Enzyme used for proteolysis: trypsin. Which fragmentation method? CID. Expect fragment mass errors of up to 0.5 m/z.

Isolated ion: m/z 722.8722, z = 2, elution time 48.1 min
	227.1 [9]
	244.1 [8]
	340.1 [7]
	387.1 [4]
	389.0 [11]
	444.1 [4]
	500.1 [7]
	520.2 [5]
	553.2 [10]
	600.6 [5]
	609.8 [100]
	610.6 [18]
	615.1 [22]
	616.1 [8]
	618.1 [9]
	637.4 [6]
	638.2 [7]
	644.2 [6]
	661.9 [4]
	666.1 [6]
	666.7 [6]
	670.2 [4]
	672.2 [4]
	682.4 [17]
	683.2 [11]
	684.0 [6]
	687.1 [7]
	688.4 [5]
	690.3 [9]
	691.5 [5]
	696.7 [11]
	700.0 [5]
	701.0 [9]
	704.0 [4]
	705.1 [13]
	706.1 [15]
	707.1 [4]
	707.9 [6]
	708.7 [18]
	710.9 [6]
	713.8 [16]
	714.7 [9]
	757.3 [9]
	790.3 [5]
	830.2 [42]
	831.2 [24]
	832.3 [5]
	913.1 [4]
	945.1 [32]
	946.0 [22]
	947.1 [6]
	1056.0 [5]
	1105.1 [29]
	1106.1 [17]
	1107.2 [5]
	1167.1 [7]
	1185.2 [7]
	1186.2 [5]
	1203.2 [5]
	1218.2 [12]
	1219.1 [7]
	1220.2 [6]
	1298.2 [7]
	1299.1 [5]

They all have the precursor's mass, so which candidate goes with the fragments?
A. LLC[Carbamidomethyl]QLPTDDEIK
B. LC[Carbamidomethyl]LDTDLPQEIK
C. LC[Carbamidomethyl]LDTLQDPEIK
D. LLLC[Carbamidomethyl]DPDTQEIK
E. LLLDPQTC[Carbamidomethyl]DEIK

D = LLLC[Carbamidomethyl]DPDTQEIK. Match counts for b and y ions: 9 for A, 7 for B, 6 for C, 16 for D and 11 for E.

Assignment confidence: 99%
Fragment ions: 389.0 = y3, 618.1 = y5, 830.2 = y7, 945.1 = y8, 1105.1 = y9, 553.2 = y9++, 1218.2 = y10, 609.8 = y10++, 666.1 = y11++, 227.1 = b2, 340.1 = b3, 615.1 = b5, 1185.2 = b10, 713.8 = p-H2O++, 616.1 = b5 M+1, 831.2 = y7 M+1, 946.0 = y8 M+1, 1106.1 = y9 M+1, 1186.2 = b10 M+1, 1219.1 = y10 M+1